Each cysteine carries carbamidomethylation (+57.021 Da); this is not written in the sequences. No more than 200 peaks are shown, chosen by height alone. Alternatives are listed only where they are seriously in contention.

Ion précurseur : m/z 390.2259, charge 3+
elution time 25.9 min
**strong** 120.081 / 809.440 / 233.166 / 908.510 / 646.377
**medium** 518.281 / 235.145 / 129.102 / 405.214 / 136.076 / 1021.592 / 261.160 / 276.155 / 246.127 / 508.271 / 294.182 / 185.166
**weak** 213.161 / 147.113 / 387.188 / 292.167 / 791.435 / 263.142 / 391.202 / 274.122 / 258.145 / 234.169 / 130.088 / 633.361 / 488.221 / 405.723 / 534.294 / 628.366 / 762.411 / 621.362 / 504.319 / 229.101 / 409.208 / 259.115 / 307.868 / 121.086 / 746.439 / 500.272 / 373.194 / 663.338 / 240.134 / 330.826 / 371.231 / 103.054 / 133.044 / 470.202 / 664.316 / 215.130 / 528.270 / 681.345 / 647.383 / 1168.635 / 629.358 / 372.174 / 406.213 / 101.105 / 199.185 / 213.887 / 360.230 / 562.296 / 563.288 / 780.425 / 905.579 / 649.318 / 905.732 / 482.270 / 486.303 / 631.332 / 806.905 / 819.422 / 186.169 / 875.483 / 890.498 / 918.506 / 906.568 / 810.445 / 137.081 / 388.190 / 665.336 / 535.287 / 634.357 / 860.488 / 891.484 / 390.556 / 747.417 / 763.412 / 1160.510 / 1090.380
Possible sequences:
1. FIVYKIEEK: 0.99
Mass error: +1.6 ppm; Share of listed intensity explained: 77%; Bonds covered: 7 of 8; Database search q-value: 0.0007; Protein match: Actin-depolymerizing factor 2 (E5676_scaffold968G00480, A0A5D3BVR3); Protein positions: 29-37; Protein's organism: Cucumis melo; Measured neutral mass: 1167.656 Da
Peak identities: [(120.081, "imm. F"), (121.086, "imm. F isotope"), (129.102, "y1-H2O"), (130.088, "y1-NH3"), (136.076, "imm. Y"), (137.081, "imm. Y isotope"), (147.113, "y1"), (185.166, "IV-CO internal"), (186.169, "IV-CO internal isotope"), (213.161, "IV internal"), (233.166, "a2"), (234.169, "a2 isotope"), (258.145, "y2-H2O"), (261.160, "b2"), (276.155, "y2"), (292.167, "YK internal"), (360.230, "b3"), (371.231, "KIE internal"), (372.174, "IEE internal"), (387.188, "y3-H2O"), (388.190, "y3-H2O isotope"), (500.272, "y4-H2O"), (504.319, "IVYK internal"), (518.281, "y4"), (534.294, "YKIE internal"), (628.366, "y5-H2O"), (634.357, "b5-NH3"), (646.377, "y5"), (647.383, "y5 isotope"), (791.435, "y6-H2O"), (809.440, "y6"), (810.445, "y6 isotope"), (890.498, "y7-H2O"), (891.484, "y7-NH3"), (908.510, "y7"), (1021.592, "y8")]

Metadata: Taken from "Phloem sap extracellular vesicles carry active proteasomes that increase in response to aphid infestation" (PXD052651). This sample is of Cucumis melo var. momordica origin. The study characterises the proteome of extracellular vesicles isolated from melon phloem sap and asks how it changes in response to aphid infestation. Vesicle samples from aphid-infested and non-infested plants were analysed; each run holds two pooled samples, with two runs per condition. Conditions of this sample: material: phloem sap extracellular vesicles. Digestion: trypsin. The experiment used TripleTOF 5600 as its mass spectrometer.